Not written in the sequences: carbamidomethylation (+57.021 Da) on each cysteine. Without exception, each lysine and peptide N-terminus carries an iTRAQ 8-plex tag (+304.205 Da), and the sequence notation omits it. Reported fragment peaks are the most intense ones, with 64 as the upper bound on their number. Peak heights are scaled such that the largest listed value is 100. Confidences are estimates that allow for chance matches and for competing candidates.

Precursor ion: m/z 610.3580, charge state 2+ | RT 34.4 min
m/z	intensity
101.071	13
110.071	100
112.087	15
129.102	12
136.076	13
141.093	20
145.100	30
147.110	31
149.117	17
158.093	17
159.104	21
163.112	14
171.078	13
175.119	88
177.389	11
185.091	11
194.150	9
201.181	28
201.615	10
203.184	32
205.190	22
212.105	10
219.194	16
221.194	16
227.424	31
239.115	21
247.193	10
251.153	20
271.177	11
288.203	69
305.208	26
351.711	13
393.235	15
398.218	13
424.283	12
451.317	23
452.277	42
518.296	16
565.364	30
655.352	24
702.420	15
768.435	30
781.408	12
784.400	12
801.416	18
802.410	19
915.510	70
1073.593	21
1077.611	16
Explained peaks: 175.119: y1 +R, 288.203: y2 +I, 518.296: y4 +TE, 655.352: y5 +H, 768.435: y6 +L, 452.277: b1 +F, 565.364: b2 +L, 702.420: b3 +H, 158.093: y1-NH3, 271.177: y2-NH3, 393.235: b4-H2O(2+), 424.283: a1, 239.115: internal HT, 110.071: Imm-H, 112.087: Imm-R-NH3
Call: FLHTEIR
P(correct): 0.95
Other possibilities: none
Mods: only the fixed ones | Calculated mass: 1218.7028 Da | Error: -1.1 ppm | Explained intensity: 44% | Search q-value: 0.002 | Precursor neutral mass: 1218.701 Da | Order taken from the database: T4-E5

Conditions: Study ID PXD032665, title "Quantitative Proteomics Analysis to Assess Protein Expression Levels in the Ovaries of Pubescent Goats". Sampled organism(s): Capra hircus. The sample: strain: Anhui white goat; material: ovary; itraq mix: prepubertal and pubertal ovaries. Digestion: trypsin. The spectra were recorded on Q Exactive HF.